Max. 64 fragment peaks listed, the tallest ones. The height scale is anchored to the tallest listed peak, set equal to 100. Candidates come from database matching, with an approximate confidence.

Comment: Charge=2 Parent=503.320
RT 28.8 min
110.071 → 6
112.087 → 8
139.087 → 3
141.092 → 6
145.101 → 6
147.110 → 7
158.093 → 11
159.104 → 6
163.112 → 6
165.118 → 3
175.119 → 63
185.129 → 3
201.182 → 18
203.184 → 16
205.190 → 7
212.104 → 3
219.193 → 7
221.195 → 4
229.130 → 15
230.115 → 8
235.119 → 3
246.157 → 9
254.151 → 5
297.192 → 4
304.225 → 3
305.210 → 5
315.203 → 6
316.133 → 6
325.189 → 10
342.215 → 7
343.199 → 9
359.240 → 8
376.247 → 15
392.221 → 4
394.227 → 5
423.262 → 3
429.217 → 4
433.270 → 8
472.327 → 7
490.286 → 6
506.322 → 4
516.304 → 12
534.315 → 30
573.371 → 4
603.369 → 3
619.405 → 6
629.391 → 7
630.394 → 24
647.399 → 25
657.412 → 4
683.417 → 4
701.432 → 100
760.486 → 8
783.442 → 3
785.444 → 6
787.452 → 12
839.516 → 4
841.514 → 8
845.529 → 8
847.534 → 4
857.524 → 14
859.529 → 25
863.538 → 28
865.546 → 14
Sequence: (itraq8)-AGTIIAR
Assignment confidence: 99%
Modifications: an iTRAQ 8-plex tag on the N-terminus
Calculated monoisotopic mass: 1004.6285 Da
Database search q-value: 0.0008
Labelled peaks:
110.071 → 6 none
112.087 → 8 R-NH3 immonium
139.087 → 3 none
141.092 → 6 none
145.101 → 6 none
147.110 → 7 none
158.093 → 11 y1-NH3
159.104 → 6 none
163.112 → 6 none
165.118 → 3 none
175.119 → 63 y1
185.129 → 3 none
201.182 → 18 none
203.184 → 16 none
205.190 → 7 none
212.104 → 3 none
219.193 → 7 none
221.195 → 4 none
229.130 → 15 y2-NH3
230.115 → 8 none
235.119 → 3 none
246.157 → 9 y2
254.151 → 5 none
297.192 → 4 none
304.225 → 3 none
305.210 → 5 cleaved tag
315.203 → 6 none
316.133 → 6 none
325.189 → 10 none
342.215 → 7 y3-NH3
343.199 → 9 none
359.240 → 8 y3
376.247 → 15 b1
392.221 → 4 none
394.227 → 5 none
423.262 → 3 none
429.217 → 4 none
433.270 → 8 b2
472.327 → 7 y4
490.286 → 6 none
506.322 → 4 a3
516.304 → 12 b3-H2O
534.315 → 30 b3
573.371 → 4 y5
603.369 → 3 none
619.405 → 6 a4
629.391 → 7 b4-H2O
630.394 → 24 y6
647.399 → 25 b4
657.412 → 4 none
683.417 → 4 none
701.432 → 100 none
760.486 → 8 b5
783.442 → 3 none
785.444 → 6 none
787.452 → 12 none
839.516 → 4 none
841.514 → 8 none
845.529 → 8 none
847.534 → 4 none
857.524 → 14 none
859.529 → 25 none
863.538 → 28 none
865.546 → 14 none

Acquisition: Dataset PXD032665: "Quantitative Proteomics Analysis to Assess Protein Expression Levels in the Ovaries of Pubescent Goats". Biological source: Capra hircus. Sample conditions: strain: Anhui white goat; material: ovary; itraq mix: prepubertal and pubertal ovaries. The digestion used trypsin. Instrument for these spectra: Q Exactive HF.